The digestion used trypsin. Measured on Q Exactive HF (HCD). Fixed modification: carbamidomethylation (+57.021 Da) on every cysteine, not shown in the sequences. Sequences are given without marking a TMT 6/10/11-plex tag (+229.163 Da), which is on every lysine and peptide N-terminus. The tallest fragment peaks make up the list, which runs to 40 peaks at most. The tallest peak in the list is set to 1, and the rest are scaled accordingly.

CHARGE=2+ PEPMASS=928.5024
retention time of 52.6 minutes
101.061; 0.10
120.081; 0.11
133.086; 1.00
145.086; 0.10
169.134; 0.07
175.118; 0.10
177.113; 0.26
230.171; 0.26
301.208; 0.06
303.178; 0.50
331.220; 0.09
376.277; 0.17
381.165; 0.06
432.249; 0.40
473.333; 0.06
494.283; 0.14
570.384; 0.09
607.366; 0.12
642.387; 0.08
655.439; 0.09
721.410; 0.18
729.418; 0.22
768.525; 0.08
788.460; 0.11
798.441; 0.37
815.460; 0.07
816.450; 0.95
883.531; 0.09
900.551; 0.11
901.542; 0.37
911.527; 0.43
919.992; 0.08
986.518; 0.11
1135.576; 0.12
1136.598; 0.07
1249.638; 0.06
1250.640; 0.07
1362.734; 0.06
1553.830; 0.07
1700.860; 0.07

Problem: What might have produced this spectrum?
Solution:
1. TYINPFVNFLDQR, probability 99%

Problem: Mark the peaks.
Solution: y1 = 175.118, y2 = 303.178, y9 = 1135.576, y10 = 1249.638, y11 = 1362.734, b1 = 331.220, b2 = 494.283, b3 = 607.366, b4 = 721.410, b11 = 1553.830, precursor-NH3(2+) = 919.992, immonium F = 120.081, intact tag = 230.171, y10 iso1 = 1250.640

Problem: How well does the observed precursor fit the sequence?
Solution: The calculated value is m/z 928.4988, and the resulting error is +3.8 ppm.